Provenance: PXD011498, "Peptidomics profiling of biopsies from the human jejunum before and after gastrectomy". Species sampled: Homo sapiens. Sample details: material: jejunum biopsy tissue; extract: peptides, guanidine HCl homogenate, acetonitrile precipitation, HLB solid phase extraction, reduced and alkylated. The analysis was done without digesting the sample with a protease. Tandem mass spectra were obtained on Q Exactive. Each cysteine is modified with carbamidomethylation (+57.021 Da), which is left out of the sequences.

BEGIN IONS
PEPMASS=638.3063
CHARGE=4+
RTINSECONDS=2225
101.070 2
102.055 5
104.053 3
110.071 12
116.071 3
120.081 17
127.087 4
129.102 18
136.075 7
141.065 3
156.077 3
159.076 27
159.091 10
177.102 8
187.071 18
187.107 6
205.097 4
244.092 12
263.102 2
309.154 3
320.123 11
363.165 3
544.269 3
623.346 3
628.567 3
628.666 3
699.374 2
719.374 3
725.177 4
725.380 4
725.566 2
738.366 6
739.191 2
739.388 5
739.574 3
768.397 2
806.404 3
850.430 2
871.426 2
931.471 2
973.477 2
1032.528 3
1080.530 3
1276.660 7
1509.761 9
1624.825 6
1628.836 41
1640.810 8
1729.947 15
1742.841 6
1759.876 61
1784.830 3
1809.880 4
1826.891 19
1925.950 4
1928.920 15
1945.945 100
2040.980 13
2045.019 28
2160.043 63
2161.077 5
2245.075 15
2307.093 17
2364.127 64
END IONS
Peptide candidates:
#1 DAGFDVWMGNSRGNTWSRKHKT, 0.90
Bonds covered: 7 of 21
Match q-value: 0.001
Source protein: Lysosomal acid lipase/cholesteryl ester hydrolase (LIPA, P38571)
Protein positions: 110-131
Species: Homo sapiens
Precursor neutral mass: 2549.196 Da
Ions assigned:
- y16, 1945.95
- y20, 2364.13
- y18, 2160.04
- y15, 1759.88
- y14, 1628.84
- y17, 2045.02
- a2, 159.08
- b2, 187.07
- imm(F), 120.08
- y19, 2307.09
- y16-17, 1928.92
- b3, 244.09
- imm(H), 110.07
- internal GFD, 320.12
- imm(W), 159.09
- internal GF-28, 177.10
- y15-17, 1742.84
- y1-18, 102.06
- internal GF, 205.10
- y14-17(2+), 806.40
- y2-17(2+), 116.07
- y18(2+), 1080.53
- imm(M), 104.05
- internal FD, 263.10
- y16(2+), 973.48
- y15-18(2+), 871.43